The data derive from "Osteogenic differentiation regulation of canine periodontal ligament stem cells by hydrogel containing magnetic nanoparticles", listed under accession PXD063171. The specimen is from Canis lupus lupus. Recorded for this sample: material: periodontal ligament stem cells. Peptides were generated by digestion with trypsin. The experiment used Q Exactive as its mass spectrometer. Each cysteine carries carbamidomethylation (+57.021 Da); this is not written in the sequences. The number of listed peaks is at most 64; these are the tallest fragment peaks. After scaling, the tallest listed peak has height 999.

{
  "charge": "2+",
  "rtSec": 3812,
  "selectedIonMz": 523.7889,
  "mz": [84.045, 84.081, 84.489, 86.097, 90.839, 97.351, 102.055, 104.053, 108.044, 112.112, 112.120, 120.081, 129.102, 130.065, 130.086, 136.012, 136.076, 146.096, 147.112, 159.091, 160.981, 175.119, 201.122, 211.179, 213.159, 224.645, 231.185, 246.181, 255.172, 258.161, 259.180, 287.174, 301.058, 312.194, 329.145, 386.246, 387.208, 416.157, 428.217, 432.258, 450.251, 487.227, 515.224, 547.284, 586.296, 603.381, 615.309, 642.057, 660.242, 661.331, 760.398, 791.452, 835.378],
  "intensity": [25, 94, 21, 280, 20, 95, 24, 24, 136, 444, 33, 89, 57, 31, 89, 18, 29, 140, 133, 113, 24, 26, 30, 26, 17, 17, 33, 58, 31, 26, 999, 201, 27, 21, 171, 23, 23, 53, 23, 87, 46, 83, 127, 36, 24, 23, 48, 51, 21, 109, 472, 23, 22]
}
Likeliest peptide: [+26.0157]-FIVNDWVK
Certainty: more likely than not, 70%
Ions assigned: 84.081 immonium K-NH3; 86.097 immonium L/I; 120.081 immonium F; 129.102 y1-H2O; 130.086 y1-NH3; 146.096 a1; 147.112 y1; 159.091 immonium W; 213.159 internal-IV; 246.181 y2; 259.180 a2; 287.174 b2; 329.145 internal-VND; 386.246 b3; 416.157 internal-NDW; 432.258 y3; 515.224 internal-VNDW; 547.284 y4; 615.309 b5; 661.331 y5; 760.398 y6